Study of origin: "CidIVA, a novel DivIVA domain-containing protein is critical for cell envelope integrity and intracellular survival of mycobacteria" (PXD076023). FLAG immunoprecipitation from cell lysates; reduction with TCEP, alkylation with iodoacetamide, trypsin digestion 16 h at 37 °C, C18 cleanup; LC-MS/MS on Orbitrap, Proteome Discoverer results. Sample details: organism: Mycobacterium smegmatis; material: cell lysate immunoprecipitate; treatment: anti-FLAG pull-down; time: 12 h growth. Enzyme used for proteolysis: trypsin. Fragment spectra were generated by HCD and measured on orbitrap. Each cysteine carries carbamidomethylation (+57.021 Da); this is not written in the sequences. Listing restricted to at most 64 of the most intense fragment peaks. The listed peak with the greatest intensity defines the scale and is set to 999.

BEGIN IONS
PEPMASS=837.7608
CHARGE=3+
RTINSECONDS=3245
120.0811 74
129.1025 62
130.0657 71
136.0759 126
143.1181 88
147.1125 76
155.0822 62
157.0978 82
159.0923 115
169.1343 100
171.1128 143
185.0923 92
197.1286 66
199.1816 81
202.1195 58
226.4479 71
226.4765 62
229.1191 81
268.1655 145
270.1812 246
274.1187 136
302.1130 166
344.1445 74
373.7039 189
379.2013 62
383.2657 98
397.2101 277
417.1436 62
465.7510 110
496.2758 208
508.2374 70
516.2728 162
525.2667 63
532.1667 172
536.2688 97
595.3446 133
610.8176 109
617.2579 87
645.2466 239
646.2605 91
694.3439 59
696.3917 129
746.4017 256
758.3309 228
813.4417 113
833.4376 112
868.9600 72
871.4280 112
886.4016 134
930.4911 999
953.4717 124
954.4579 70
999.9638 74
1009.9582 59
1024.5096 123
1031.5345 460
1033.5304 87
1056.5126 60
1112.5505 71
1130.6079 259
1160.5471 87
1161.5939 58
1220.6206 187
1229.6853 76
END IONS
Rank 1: DWDDLLQPGLEVVTPSPLSSGSAK 99%
Mass error: +2.6 ppm; Intensity explained: 68%; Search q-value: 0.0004
Matched peaks: y10 at 930.4911; y11 at 1031.5345; int(PGLE) at 397.2101; y12 at 1130.6079; y8 at 746.4017; b5 at 645.2466; b6 at 758.3309; int(PGLEV) at 496.2758; y8++ at 373.7039; b4 at 532.1667; b2 at 302.1130; y11++ at 516.2728; int(PGL) at 268.1655; int(GL) at 171.1128; a2 at 274.1187; b7 at 886.4016; int(PGLEVV) at 595.3446; W immonium at 159.0923; y17++ at 813.4417; y9 at 833.4376; y10++ at 465.7510; y6 at 536.2688; int(PS) at 185.0923; int(GL-CO) at 143.1181; a5 at 617.2579; int(PS-CO) at 157.0978; int(DL) at 229.1191; y1 at 147.1125; y13 at 1229.6853; int(DDL) at 344.1445; y18-NH3++ at 868.9600; b3 at 417.1436; int(PG) at 155.0822; y1-H2O at 129.1025